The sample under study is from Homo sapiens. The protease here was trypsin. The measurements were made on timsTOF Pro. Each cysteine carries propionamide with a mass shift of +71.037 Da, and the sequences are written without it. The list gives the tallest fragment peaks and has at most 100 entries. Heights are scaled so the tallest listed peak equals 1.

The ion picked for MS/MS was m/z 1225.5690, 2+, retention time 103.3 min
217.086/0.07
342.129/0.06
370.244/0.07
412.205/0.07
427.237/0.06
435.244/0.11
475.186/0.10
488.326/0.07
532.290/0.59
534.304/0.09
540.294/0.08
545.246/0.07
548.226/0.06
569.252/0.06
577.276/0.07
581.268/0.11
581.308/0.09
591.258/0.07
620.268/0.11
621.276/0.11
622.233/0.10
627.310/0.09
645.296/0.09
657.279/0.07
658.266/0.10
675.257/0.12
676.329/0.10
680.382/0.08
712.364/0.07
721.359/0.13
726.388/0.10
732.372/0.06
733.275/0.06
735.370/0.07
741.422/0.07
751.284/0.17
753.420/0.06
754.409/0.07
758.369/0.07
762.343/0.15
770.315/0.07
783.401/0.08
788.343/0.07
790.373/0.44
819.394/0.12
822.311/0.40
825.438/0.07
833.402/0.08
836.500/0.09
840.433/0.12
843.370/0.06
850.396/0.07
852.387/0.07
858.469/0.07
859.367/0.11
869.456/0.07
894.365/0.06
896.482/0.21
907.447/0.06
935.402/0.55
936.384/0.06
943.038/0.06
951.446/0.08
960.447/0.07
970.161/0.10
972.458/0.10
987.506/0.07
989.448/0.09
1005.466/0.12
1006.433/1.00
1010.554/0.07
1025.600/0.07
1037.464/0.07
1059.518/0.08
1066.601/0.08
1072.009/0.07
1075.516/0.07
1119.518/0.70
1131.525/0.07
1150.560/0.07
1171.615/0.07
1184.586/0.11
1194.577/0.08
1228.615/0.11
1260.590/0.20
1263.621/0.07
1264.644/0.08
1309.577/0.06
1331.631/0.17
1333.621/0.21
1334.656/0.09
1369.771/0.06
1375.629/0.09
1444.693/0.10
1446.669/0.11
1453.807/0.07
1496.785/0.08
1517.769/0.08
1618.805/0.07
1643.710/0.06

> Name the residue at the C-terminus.
Residue: tyrosine (Y).

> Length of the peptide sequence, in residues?
A total of 23 residues.

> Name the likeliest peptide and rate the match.
FDTEEEAIAIANAADVGLAGYFY [99%]

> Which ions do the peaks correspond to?
| m/z | ion |
|---|---|
| 475.19 | b(4)-H2O |
| 620.27 | y(5) |
| 622.23 | b(5) |
| 733.28 | b(6)-H2O |
| 751.28 | b(6) |
| 790.37 | y(7) |
| 822.31 | b(7) |
| 935.40 | b(8) |
| 1006.43 | b(9) |
| 1075.52 | y(10) |
| 1119.52 | b(10) |
| 1260.59 | y(12) |
| 1331.63 | y(13) |
| 1375.63 | b(13) |
| 1444.69 | y(14) |
| 1446.67 | b(14) |

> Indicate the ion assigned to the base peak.
m/z 1006.433 = b(9); the first 9 residues (FDTEEEAIA), charge 1+.

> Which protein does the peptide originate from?
Succinate-semialdehyde dehydrogenase, mitochondrial (ALDH5A1, P51649), residues 449 to 471.